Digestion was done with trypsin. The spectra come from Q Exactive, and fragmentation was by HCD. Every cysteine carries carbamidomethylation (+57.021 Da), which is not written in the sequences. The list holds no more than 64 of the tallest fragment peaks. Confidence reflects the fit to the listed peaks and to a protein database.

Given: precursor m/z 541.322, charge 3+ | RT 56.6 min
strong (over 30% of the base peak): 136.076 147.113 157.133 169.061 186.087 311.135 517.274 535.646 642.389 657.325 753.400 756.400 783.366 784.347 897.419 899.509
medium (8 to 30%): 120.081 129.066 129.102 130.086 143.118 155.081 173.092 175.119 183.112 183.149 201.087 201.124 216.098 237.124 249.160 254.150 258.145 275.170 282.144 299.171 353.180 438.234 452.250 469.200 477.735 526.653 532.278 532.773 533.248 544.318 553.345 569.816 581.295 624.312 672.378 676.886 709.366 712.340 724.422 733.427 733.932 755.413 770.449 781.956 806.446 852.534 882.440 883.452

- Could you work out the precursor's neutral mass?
  1620.944 Da, obtained as 3 × (m/z − 1.00728).

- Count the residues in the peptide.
  It contains 15 residues.

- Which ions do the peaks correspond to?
  175.119 y1
517.274 y5
535.646 parent-NH3+++
553.345 b10++
569.816 y11++
642.389 b6
676.886 y13++
724.422 b14++
733.427 y14++
733.932 y14++ 13C
753.400 y7-NH3
852.534 b8

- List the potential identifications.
  RLTISAPLPRPTSGR
P(correct): 99%
Also possible: none found
Apparently also in the isolation window: EAVAMESFAK, 2+, precursor 541.76. Ions: y1 147.113, b2 201.087, y4 452.250, y5 581.295, y7 783.366, y8 882.440